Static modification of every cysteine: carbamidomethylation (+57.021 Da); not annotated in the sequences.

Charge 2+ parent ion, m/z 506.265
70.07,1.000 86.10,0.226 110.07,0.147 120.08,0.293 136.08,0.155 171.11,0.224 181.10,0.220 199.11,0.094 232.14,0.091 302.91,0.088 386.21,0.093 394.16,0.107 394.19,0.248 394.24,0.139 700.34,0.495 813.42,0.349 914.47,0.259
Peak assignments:
imm(P) 70.07
y6 700.34
y7 813.42
y8 914.47
imm(L/I) 86.10
a2 171.11
b2-18 181.10
b2 199.11
y3 386.21
Likeliest peptide: PTLGQEPNR
Est. probability: 99%
Other contenders: none found
Calculated monoisotopic mass: 1010.5145 Da
Bonds covered: 4 of 8
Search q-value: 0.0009
Peptide ends: one end was not made by the enzyme
Order not shown by the fragments: G4-E6, P7-R9

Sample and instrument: Species of origin: Rattus norvegicus. Sample details: method: nanoLC-MS/MS, data-dependent acquisition, label-free. Proteins were digested with trypsin.